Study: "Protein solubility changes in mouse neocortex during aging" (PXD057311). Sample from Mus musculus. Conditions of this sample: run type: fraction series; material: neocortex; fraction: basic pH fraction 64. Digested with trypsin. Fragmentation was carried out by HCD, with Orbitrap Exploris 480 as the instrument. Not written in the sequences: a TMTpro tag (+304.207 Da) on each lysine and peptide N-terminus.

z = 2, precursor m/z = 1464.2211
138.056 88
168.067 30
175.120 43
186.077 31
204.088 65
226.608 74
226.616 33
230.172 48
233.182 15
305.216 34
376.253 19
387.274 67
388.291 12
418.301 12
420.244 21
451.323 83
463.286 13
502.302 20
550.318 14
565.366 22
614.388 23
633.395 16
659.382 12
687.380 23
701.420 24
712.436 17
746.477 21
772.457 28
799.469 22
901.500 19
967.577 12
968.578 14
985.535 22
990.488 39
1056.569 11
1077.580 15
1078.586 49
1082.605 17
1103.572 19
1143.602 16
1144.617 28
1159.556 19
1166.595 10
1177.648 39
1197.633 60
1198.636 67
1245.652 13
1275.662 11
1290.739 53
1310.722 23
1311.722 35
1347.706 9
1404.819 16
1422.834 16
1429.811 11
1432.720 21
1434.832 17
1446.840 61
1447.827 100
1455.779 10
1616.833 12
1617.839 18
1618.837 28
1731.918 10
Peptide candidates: {"ASSHSTDLM(ox)EAMAMGSVEASYK": "50%", "ASSHSTDLMEAM(ox)AMGSVEASYK": "45%"}
Positional isomers that this scan does not fully resolve.
From protein: Isoform M1 of Pyruvate kinase PKM (Pkm, P52480-2) | Residues: 401-422 | Measured neutral mass: 2926.428 Da
Annotated peaks under the best match:
451.323 y1
990.488 b7
305.216 cleaved tag
1144.617 y8
772.457 y4
701.420 y3
687.380 b4
614.388 y2
376.253 b1
1103.572 b8
901.500 y5
550.318 b3
463.286 b2
659.382 a4
1275.662 y9